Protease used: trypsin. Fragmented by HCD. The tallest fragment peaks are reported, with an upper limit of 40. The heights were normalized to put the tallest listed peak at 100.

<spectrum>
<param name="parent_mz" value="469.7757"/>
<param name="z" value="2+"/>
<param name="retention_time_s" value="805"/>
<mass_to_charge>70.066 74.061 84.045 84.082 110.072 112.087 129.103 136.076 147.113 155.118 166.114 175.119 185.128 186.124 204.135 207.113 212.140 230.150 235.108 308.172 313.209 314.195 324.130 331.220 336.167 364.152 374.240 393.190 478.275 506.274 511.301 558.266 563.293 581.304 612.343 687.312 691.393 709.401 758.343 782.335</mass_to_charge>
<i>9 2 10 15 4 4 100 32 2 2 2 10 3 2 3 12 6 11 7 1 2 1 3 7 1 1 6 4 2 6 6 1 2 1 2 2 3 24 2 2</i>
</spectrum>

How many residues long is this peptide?
Residues: 9.

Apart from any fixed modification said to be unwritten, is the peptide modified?
The answer is no.

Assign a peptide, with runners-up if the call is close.
#1 TKPTHGIGK | 99%

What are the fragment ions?
y1 (147.11) | y2 (204.14) | y4 (374.24) | y5 (511.30) | y6 (612.34) | y7 (709.40) | b2 (230.15) | y1-H2O (129.10) | y2-H2O (186.12) | y7-H2O (691.39) | b2-H2O (212.14) | a1 (74.06) | HGI internal (308.17) | PTH internal (336.17) | PTHG internal (393.19) | PTHGI internal (506.27) | PTHGIG internal (563.29) | Imm-P (70.07) | Imm-K-NH3 (84.08) | Imm-H (110.07)

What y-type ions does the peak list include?
y1, y2, y4, y5, y6 and y7.

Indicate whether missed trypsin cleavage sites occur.
None.

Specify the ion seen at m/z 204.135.
Peak at m/z 204.135, assigned y2: the last 2 residues (GK), charge 1+.